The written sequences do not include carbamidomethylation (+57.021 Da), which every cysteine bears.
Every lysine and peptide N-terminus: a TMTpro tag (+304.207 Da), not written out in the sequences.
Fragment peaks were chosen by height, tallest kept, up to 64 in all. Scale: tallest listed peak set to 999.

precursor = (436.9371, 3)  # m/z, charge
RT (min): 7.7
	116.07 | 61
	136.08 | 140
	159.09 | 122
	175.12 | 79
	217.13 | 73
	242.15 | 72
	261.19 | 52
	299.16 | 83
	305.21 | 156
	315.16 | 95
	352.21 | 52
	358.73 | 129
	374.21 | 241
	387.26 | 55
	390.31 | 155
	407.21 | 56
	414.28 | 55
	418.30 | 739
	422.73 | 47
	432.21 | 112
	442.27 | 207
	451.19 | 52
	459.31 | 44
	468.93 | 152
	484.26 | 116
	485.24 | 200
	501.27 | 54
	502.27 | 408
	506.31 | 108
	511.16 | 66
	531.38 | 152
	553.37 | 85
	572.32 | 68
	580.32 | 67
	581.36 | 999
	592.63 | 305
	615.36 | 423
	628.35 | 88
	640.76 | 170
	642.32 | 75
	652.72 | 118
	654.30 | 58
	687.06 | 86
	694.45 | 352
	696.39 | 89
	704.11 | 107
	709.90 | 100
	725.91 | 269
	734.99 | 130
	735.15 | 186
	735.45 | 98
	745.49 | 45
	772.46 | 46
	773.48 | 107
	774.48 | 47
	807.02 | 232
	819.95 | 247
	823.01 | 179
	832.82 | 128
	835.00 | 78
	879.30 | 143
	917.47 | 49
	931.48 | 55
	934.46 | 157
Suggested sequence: LYILQQAR
Probability correct: 99%
Mods: only the fixed ones; Molecular formula: C54[13C]7H102N14[15N]2O15; Calculated mass: 1307.7886 Da; Matched intensity: 44%; Cleavages seen: 6 of 7; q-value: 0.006
Fragment assignments:
y1	175.12
y3	374.21
y4	502.27
y5	615.36
b1	418.30
b2	581.36
b3	694.45
y4-H2O	484.26
y4-NH3	485.24
a1	390.31
a2	553.37
int. LQ	242.15
Y immonium	136.08
tag ion	305.21

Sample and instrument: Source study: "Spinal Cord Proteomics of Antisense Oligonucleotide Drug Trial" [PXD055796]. Species: Homo sapiens. The sample: run type: fraction series; material: spinal cord tissue; extract: high-pH reversed-phase peptide fraction; fraction: 25. Cleavage enzyme: trypsin. Mass spectrometer Orbitrap Astral, fragmentation HCD.